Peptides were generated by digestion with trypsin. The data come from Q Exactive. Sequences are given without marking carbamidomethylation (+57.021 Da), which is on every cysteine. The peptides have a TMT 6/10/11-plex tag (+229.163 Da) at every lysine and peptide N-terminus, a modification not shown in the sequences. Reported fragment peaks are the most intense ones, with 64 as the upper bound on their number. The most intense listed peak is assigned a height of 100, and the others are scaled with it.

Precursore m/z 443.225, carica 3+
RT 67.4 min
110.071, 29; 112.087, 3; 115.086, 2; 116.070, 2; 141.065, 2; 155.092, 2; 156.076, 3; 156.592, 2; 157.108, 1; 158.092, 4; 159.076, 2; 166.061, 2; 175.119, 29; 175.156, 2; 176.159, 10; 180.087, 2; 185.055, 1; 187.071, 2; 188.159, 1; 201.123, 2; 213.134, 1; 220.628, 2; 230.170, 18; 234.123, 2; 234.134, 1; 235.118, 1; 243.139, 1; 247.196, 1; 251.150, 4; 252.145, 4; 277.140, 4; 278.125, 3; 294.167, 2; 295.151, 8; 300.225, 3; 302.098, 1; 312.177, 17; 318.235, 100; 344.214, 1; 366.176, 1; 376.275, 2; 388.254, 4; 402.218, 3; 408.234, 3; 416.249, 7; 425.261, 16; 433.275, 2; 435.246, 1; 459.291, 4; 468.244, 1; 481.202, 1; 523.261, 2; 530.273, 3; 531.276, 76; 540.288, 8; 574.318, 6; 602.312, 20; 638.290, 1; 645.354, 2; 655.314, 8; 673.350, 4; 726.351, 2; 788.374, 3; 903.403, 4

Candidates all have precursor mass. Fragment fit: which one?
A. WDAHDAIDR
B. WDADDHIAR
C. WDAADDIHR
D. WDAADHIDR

C = WDAADDIHR.

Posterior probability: 99%
Peak labels: 110.071: immonium H | 112.087: immonium R-NH3 | 156.592: y(2)²⁺ | 157.108: y(1)-H2O | 158.092: y(1)-NH3 | 159.076: internal DA-CO | 175.119: y(1) | 187.071: internal DA | 213.134: y(3)²⁺ | 230.170: whole tag | 251.150: internal IH | 294.167: y(2)-H2O | 295.151: y(2)-NH3 | 302.098: internal ADD | 312.177: y(2) | 366.176: internal DIH | 388.254: a(1) | 408.234: y(3)-NH3 | 416.249: b(1) | 425.261: y(3) | 481.202: internal DDIH | 523.261: y(4)-NH3 | 531.276: b(2) | 540.288: y(4) | 574.318: a(3) | 602.312: b(3) | 638.290: y(5)-NH3 | 645.354: a(4) | 655.314: y(5) | 673.350: b(4) | 726.351: y(6) | 788.374: b(5) | 903.403: b(6)